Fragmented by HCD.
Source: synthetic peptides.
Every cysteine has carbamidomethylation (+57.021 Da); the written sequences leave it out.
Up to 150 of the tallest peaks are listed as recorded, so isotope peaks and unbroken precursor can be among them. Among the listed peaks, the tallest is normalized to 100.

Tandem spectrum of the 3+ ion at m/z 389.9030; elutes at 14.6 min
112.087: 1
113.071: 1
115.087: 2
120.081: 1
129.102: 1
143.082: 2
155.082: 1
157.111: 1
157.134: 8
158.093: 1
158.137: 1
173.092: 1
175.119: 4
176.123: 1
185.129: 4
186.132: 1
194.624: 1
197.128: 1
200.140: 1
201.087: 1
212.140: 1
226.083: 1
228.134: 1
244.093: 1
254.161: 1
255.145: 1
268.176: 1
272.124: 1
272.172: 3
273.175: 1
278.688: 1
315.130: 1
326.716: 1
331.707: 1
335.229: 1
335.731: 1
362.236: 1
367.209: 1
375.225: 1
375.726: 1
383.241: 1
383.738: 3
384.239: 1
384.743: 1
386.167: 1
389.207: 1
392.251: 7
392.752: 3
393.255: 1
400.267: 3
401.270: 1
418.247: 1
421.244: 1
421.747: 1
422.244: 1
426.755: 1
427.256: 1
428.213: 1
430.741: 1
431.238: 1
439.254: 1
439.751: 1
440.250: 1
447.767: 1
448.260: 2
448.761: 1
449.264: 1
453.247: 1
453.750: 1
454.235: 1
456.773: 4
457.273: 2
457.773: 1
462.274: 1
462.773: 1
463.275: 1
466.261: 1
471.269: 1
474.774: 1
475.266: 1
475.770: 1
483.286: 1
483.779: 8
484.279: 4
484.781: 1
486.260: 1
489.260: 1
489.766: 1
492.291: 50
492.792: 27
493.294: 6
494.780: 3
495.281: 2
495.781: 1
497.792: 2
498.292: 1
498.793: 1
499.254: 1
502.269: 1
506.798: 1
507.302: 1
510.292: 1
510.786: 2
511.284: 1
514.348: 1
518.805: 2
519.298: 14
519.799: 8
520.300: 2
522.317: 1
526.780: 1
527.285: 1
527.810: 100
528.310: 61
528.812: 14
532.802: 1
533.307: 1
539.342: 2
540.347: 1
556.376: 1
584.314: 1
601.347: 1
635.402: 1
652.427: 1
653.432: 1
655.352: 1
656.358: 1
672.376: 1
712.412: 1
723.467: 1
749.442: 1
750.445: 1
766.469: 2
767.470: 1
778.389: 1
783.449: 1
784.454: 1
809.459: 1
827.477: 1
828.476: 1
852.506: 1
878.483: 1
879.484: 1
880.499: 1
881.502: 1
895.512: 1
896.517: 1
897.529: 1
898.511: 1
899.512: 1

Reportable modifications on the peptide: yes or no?
No, there is none to report.

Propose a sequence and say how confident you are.
IAAENLRKPR
Chance of being right: 0.99

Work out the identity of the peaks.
{"527.810": "y9^2", "528.310": "y9^2 iso1", "492.291": "y8^2", "492.792": "y8^2 iso1", "528.812": "y9^2 iso2", "519.298": "y9-NH3^2", "157.134": "a2", "483.779": "y8-NH3^2", "519.799": "y9-NH3^2 iso1", "392.251": "y6^2", "493.294": "y8^2 iso2", "484.279": "y8-NH3^2 iso1", "185.129": "b2", "175.119": "y1", "456.773": "y7^2", "272.172": "y2", "400.267": "y3", "383.738": "y6-NH3^2", "392.752": "y6^2 iso1", "143.082": "int AA", "115.087": "int AA-CO", "518.805": "y9-H2O^2", "448.260": "y7-NH3^2", "766.469": "y6-NH3", "539.342": "y4-NH3", "520.300": "y9-NH3^2 iso2", "457.273": "y7^2 iso1", "201.087": "int AE", "384.239": "y6-NH3^2 iso1", "173.092": "int AE-CO", "652.427": "y5-NH3", "483.286": "y8-H2O^2", "895.512": "y7-NH3", "315.130": "int AEN", "448.761": "y7-NH3^2 iso1", "112.087": "Imm-R-NH3", "767.470": "y6-NH3 iso1", "335.229": "y5^2", "484.781": "y8-NH3^2 iso2", "255.145": "y2-NH3", "540.347": "y4-NH3 iso1", "386.167": "int AAEN", "158.137": "a2 iso1", "401.270": "y3 iso1", "244.093": "int EN", "272.124": "int AAE", "447.767": "y7-H2O^2", "383.241": "y3-NH3", "896.517": "y7-NH3 iso1", "393.255": "y6^2 iso2", "273.175": "y2 iso1", "653.432": "y5-NH3 iso1", "186.132": "b2 iso1", "457.773": "y7^2 iso2", "200.140": "int NL-CO", "499.254": "b5", "158.093": "y1-NH3", "326.716": "y5-NH3^2", "226.083": "int EN-H2O", "335.731": "y5^2 iso1", "176.123": "y1 iso1", "254.161": "y2-H2O", "278.688": "y4^2", "449.264": "y7-NH3^2 iso2", "228.134": "int NL", "428.213": "int AENL", "384.743": "y6-NH3^2 iso2"}

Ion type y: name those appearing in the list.
y1, y2, y3, y4, y5, y6, y7, y8 and y9.

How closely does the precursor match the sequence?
-1.0 ppm, based on a calculated m/z of 389.9034.